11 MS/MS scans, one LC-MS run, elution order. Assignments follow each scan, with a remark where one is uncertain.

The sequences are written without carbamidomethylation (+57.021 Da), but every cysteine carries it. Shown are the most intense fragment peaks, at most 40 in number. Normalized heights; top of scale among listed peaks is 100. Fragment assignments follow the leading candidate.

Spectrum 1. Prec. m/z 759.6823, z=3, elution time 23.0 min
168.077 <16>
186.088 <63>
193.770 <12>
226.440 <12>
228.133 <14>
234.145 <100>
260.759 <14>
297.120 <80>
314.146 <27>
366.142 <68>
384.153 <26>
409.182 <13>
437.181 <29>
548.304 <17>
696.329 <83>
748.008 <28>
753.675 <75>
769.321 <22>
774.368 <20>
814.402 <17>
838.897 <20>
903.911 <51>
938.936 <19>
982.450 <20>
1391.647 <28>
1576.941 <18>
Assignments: y2 = 234.145, y13++ = 696.329, b3-NH3 = 297.120, prec-H2O+++ = 753.675, b2 = 186.088, y13 = 1391.647, b3 = 314.146, b4-NH3 = 384.153, b8-H2O = 769.321, y16++ = 838.897, y19++ = 982.450, y15++ = 774.368, y18++ = 938.936, y5 = 548.304, y7 = 814.402, b2-H2O = 168.077
Peptide call: QGQSAEEGVSSSNTTHENSISK (confidence 90%)
Error: +4.3 ppm | Organism: Nematostella vectensis | Stretches of unproven order: Q1-G2, A5-E6, G8-V9, S10-T15, H16-E17, N18-I20, S21-K22

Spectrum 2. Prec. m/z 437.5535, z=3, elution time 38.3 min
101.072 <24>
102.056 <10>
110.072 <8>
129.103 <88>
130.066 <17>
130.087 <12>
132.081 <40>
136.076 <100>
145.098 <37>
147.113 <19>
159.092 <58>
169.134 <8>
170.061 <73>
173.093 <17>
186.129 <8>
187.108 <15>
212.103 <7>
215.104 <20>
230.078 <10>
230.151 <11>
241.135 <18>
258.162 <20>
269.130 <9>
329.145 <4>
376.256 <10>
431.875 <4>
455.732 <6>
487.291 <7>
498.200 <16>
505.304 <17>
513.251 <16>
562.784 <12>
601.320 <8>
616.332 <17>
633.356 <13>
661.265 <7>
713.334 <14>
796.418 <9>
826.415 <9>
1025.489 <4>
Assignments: imm. Y = 136.076, y1-H2O = 129.103, imm. W = 159.092, imm. Q = 101.072, int VD = 215.104, a2 = 258.162, y1 = 147.113, y4 = 505.304, y5-NH3 = 616.332, b4-NH3 = 498.200, y8++ = 513.251, int VD-CO = 187.108, y5 = 633.356, y1-NH3 = 130.087, y9++ = 562.784, int TK = 230.151, int DN = 230.078, y3 = 376.256, imm. E = 102.056, y6 = 796.418, y4-H2O = 487.291, b5-NH3 = 661.265, y7++ = 455.732, y8 = 1025.489, prec-NH3+++ = 431.875, int VDN = 329.145
Peptide call: WVDNYQETKK (confidence 99%)
Error: +6.4 ppm | Organism: Nematostella vectensis | Stretches of unproven order: T8-K9

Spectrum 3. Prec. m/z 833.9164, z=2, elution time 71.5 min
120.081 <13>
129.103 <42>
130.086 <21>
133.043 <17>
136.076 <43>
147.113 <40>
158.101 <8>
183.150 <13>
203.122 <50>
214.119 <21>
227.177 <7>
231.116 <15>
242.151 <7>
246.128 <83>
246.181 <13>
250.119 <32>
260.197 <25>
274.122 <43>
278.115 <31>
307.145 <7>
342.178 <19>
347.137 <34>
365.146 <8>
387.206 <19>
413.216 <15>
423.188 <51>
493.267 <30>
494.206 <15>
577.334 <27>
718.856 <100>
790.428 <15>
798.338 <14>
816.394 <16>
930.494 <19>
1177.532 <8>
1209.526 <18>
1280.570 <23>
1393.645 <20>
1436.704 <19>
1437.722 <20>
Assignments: y12++ = 718.856, a2 = 203.122, imm. Y = 136.076, y1-H2O = 129.103, y1 = 147.113, y4-NH3 = 493.267, y2 = 260.197, y1-NH3 = 130.086, y12 = 1436.704, b2 = 231.116
Peptide call: MVPLNDDRTDSYLK (confidence 60%)

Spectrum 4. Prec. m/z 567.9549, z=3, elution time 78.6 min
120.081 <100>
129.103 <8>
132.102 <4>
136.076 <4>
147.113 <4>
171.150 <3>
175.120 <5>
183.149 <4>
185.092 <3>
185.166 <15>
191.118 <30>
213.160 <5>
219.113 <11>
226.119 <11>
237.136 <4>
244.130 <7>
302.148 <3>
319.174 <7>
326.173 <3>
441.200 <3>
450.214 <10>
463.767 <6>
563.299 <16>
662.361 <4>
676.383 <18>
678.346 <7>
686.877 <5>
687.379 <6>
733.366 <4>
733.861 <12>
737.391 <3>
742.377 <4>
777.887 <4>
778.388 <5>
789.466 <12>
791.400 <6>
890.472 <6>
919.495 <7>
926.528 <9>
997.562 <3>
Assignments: imm. F = 120.081, a2 = 191.118, y6 = 676.383, y5 = 563.299, y7 = 789.466, y13-NH3++ = 733.861, b2 = 219.113, y4 = 450.214, y8 = 926.528, y3 = 319.174, y12++ = 678.346, y8++ = 463.767, y14++ isotope = 778.388, y1 = 175.120, y14++ = 777.887, y13++ = 742.377, y13-H2O++ = 733.366, y3-NH3 = 302.148, y9 = 997.562
Peptide call: FAQDENAHLIIMGSR (confidence 99%)
Error: +7.3 ppm | Organism: Nematostella vectensis | Stretches of unproven order: D4-N6, G13-S14

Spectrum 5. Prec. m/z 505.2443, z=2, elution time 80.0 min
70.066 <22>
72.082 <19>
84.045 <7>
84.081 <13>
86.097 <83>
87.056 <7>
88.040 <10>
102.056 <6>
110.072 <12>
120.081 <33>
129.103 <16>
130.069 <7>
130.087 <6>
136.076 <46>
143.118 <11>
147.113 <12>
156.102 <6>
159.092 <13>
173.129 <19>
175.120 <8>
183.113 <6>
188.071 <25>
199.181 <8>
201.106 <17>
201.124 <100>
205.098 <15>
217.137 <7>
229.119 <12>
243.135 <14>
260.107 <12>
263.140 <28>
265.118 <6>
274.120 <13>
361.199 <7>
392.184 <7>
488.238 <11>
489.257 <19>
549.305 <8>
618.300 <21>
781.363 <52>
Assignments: a2 = 201.124, imm. L/I = 86.097, y5 = 781.363, imm. Y = 136.076, y4 = 618.300, y3 = 489.257, imm. W = 159.092, b2 = 229.119, a1 = 88.040, y1 = 175.120, imm. E-H2O = 84.045, b3 = 392.184, y2 = 361.199, imm. E = 102.056
Peptide call: DIYEQWR (confidence 95%)
Error: +7.5 ppm | Organism: Nematostella vectensis | Stretches of unproven order: D1-I2

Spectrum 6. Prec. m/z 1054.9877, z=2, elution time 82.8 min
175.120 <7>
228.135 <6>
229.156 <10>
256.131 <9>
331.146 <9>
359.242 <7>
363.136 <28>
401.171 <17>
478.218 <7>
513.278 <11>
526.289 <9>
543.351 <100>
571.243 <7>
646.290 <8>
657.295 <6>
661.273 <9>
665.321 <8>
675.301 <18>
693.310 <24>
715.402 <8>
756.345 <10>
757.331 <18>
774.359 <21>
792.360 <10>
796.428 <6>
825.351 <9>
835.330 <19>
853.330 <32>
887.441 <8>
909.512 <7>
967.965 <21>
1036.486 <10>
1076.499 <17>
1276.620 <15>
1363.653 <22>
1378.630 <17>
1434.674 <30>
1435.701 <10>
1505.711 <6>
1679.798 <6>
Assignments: y13 = 1434.674, y12 = 1363.653, y19++ = 967.965, b8 = 675.301, y9 = 1076.499, y11 = 1276.620, int SPA = 256.131, y1 = 175.120, y3 = 359.242, y14 = 1505.711, b8-H2O = 657.295, y16 = 1679.798
Peptide call: SSPASSSAASSLSQEEEDLAR (confidence 90%)
Error: +4.9 ppm | Organism: Nematostella vectensis | Stretches of unproven order: P3-S5, S11-L12, S13-D18, L19-A20

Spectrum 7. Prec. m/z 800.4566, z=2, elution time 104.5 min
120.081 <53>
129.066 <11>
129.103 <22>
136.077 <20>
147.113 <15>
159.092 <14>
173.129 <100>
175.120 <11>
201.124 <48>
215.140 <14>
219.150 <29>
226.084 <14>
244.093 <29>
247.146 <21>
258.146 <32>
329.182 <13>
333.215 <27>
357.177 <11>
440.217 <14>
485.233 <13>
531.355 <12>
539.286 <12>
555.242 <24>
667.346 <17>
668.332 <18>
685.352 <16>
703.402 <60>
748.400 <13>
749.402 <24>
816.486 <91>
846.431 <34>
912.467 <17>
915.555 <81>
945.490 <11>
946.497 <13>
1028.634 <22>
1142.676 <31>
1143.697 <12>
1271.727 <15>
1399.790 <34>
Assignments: a2 = 173.129, y8 = 816.486, y9 = 915.555, y7 = 703.402, b2 = 201.124, y14 = 1399.790, b3 = 258.146, y11 = 1142.676, int EN = 244.093, y3 = 333.215, b6-NH3 = 555.242, y1-H2O = 129.103, y10 = 1028.634, b7-NH3 = 668.332, b7-H2O = 667.346, b7 = 685.352, y12 = 1271.727, y1 = 147.113, int EN-H2O = 226.084, b5-H2O = 440.217, b4 = 329.182, y5 = 531.355, int ENL = 357.177, int GA = 129.066
Peptide call: TVGAENLVIGDVVSVK (confidence 99%)
Error: +6.7 ppm | Organism: Nematostella vectensis | Stretches of unproven order: T1-V2, G10-D11, S14-V15

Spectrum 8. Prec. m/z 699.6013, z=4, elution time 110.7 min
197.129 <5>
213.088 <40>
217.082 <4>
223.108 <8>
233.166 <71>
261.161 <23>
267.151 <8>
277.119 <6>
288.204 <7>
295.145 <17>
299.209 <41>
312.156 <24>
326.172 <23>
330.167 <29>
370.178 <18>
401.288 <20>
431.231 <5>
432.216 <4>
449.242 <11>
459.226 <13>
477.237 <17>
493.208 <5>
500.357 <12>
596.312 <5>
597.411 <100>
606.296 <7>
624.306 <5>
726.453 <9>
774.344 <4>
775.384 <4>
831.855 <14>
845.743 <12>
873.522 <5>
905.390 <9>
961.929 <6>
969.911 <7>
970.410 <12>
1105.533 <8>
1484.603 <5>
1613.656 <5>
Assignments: y5 = 597.411, a2 = 233.166, y5++ = 299.209, int PD = 213.088, b2 = 261.161, int LPD = 326.172, y3 = 401.288, y21+++ = 845.743, y4 = 500.357, y6 = 726.453, y18++ = 1105.533, b10-H2O++ = 606.296, y2 = 288.204, b16++ = 961.929, int FE = 277.119, y7 = 873.522, int PV = 197.129, y13-NH3++ = 775.384
Peptide call: FLPDLPCKEEKGDYDDFEPVLLR (confidence 90%)
Error: +8.5 ppm | Organism: Nematostella vectensis | Stretches of unproven order: F1-L2, P3-L5, P6-D16, L22-R23

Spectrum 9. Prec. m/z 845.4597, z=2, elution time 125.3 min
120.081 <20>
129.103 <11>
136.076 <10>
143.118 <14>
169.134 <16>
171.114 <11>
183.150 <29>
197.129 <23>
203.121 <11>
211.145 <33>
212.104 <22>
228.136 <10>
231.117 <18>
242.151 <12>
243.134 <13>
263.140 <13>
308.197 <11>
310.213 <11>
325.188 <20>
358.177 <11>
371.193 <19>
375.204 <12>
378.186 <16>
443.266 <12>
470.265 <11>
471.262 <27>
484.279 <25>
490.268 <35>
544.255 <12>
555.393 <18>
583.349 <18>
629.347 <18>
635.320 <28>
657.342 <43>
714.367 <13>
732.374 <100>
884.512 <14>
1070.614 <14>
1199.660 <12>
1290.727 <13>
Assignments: imm. F = 120.081, b2 = 231.117, y5 = 555.393, b3 = 378.186, y10 = 1070.614, y8 = 884.512, y11 = 1199.660, y1-H2O = 129.103, a2 = 203.121
Peptide call: VMFLESVVDDPVIVK (confidence 90%)
Error: -0.6 ppm | Organism: Nematostella vectensis | Stretches of unproven order: V1-M2, S6-V7, V8-D10, P11-K15

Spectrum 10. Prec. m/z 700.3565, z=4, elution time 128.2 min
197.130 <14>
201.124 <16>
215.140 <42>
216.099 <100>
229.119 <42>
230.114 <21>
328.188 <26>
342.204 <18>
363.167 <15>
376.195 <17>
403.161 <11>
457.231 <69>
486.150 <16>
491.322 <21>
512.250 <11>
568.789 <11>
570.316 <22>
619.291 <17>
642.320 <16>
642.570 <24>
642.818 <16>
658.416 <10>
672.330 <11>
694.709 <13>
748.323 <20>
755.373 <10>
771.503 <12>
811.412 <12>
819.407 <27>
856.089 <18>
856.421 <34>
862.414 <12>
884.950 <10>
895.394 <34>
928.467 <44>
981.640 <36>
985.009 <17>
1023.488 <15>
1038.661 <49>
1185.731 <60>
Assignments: y15++ = 928.467, b2 = 215.140, y7 = 895.394, y21+++ = 819.407, y6 = 748.323, int DLL = 342.204, y3 = 376.195, y16++ = 985.009, y8 = 1023.488, b2-H2O = 197.130, y17+++ = 694.709, y13++ = 811.412, y8++ = 512.250, y9++ = 568.789, y14++ = 884.950
Peptide call: LTQGDSDLLSFLKDEIKFEQDNSR (confidence 99%)
Error: +7.1 ppm | Organism: Nematostella vectensis | Stretches of unproven order: L1-T2, G4-D7, L12-E15, E19-D21, N22-R24

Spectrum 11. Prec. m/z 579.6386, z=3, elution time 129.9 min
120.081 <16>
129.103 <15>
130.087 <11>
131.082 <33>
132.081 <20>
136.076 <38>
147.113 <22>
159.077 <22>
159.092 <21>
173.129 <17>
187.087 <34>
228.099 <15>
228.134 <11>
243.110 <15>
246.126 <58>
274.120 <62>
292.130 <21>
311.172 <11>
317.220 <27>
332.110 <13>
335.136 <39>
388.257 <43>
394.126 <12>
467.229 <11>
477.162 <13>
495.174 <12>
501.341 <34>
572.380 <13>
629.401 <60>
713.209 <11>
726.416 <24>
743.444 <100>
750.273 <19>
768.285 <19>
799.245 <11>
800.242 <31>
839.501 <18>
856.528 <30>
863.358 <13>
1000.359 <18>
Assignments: y8 = 743.444, b2 = 274.120, y7 = 629.401, a2 = 246.126, y4 = 388.257, imm. Y = 136.076, y5 = 501.341, y9 = 856.528, y3 = 317.220, y8-NH3 = 726.416, y1 = 147.113, imm. W = 159.092, b6-H2O = 750.273, b6 = 768.285, y9-NH3 = 839.501, y1-H2O = 129.103, int NGA = 243.110, int DDT = 332.110, y6 = 572.380, b7-H2O = 863.358, int YDD = 394.126, int YDDT = 495.174, int LN = 228.134, y1-NH3 = 130.087
Peptide call: SWYDDTLLNGAIAGIK (confidence 99%)
Error: +9.1 ppm | Organism: Nematostella vectensis | Stretches of unproven order: S1-W2, Y3-T6, G14-I15

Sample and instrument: The biological material was derived from Nematostella vectensis. Sample conditions: material: whole polyps (3 females pooled); strain: North Carolina population; treatment: control (20 °C, normal conditions). The proteins underwent trypsin digestion. Instrument = Q Exactive; fragmentation = HCD.